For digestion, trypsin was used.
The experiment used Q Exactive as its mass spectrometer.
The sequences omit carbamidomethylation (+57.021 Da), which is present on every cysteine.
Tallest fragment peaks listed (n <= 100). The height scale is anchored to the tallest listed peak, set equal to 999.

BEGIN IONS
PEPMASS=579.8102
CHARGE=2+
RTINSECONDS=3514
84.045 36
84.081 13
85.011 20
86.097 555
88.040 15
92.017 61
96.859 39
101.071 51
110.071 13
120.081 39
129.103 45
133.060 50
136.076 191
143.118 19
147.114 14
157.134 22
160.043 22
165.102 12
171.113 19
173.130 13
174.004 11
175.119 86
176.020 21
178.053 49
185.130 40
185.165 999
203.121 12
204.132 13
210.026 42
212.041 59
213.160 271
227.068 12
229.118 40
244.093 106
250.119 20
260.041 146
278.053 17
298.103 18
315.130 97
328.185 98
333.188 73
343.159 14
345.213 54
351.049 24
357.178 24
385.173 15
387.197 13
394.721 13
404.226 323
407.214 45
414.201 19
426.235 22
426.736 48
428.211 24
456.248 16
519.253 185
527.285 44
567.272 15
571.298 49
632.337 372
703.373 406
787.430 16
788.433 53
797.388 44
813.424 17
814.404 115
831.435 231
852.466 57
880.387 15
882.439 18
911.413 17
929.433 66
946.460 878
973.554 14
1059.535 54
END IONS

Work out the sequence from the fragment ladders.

Precursor record: m/z 579.8102 | charge 2+ | neutral mass 1157.606 Da.

y ions: C-terminus first, starting mass water plus a proton (19.018):
y1 175.119: +156.101 = R
y3 333.188: +158.069 = tentatively A + S, or G + T, order unknown
y4 404.226: +71.038 = A
y5 519.253: +115.027 = D
y6 632.337: +113.084 = L/I
y7 703.373: +71.036 = A
y8 831.435: +128.062 = Q
y9 946.460: +115.025 = D
y10 1059.535: +113.075 = L/I
What remains between the final y ion and the whole peptide (MH+)? 99.08 = V

In the b series, reading runs from the N-terminus and begins at a proton (1.007):
b2 213.160: +212.153 = tentatively L/I + V, order unknown
b3 328.185: +115.025 = D
b4 456.248: +128.063 = Q
b5 527.285: +71.037 = A

Combined: VLDQALDA[gap 158.069]R. These steps give only the mass of each gap. Any L could be I.

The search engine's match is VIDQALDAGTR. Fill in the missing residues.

158.069 = GT (calculated 158.069)
Total: 1157.604 Da calculated, 1157.606 Da from the precursor.

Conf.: near certain
Annotated peaks: a2 185.165; y9 946.460; imm. L/I 86.097; y7 703.373; y6 632.337; y4 404.226; b2 213.160; y8 831.435; y5 519.253; y8-NH3 814.404; int DQ 244.093; b3 328.185; int DQA 315.130; y1 175.119; y3 333.188; y9-NH3 929.433; y10 1059.535; imm. Q 101.071; precursor-NH3++ 571.298; y8-H2O++ 407.214; b5 527.285; int AL 185.130; int ID 229.118; imm. Q-NH3 84.045; int IDQ 357.178; int AL-CO 157.134; y8-H2O 813.424; b4 456.248; imm. D 88.040; y4-NH3 387.197